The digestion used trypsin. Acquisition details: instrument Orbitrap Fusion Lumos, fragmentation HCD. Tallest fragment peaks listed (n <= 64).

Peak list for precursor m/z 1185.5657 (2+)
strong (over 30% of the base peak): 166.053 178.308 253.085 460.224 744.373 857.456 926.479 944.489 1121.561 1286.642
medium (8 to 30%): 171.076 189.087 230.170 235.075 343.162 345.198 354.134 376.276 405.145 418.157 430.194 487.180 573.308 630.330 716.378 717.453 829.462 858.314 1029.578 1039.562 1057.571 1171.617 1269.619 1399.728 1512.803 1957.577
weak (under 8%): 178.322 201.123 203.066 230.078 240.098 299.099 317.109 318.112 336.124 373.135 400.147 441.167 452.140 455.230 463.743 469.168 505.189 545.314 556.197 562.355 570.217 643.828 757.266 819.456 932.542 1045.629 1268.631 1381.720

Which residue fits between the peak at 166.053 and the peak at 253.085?
Gap: 87.032 | Match: serine (S) | Residue mass: 87.032

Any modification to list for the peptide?
Yes, namely a TMT 6/10/11-plex tag on the N-terminus and oxidation on M21.

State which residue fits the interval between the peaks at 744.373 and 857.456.
The observed gap, 113.083, agrees with the residue mass of leucine or isoleucine (L/I), 113.084.

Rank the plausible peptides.
(+229.16)-DDIGNISINDILTGGSDSTSM(+15.99)
Confidence: secure, 99%

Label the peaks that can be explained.
166.053 (y1) | 253.085 (y2) | 354.134 (y3) | 441.167 (y4) | 556.197 (y5) | 757.266 (y8) | 858.314 (y9) | 345.198 (b1) | 460.224 (b2) | 573.308 (b3) | 630.330 (b4) | 744.373 (b5) | 857.456 (b6) | 944.489 (b7) | 1057.571 (b8) | 1171.617 (b9) | 1286.642 (b10) | 1399.728 (b11) | 1512.803 (b12) | 189.087 (y2-CH4SO) | 235.075 (y2-H2O) | 336.124 (y3-H2O) | 926.479 (b7-H2O) | 1039.562 (b8-H2O) | 1268.631 (b10-H2O) | 1269.619 (b10-NH3) | 1381.720 (b11-H2O) | 545.314 (a3) | 716.378 (a5) | 829.462 (a6) | 1029.578 (a8) | 201.123 (internal IS) | 203.066 (internal SD) | 230.078 (internal ND) | 317.109 (internal GGSD) | 343.162 (internal IND) | 430.194 (internal SIND) | 230.170 (whole tag)

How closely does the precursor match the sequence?
A theoretical m/z of 1185.5626 puts the error at +2.6 ppm.

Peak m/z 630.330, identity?
The ion at m/z 630.330 is b4, corresponding to the first 4 residues (DDIG), charge 1+.

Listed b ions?
b1, b2, b3, b4, b5, b6, b7, b8, b9, b10, b11 and b12.

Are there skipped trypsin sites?
No missed sites.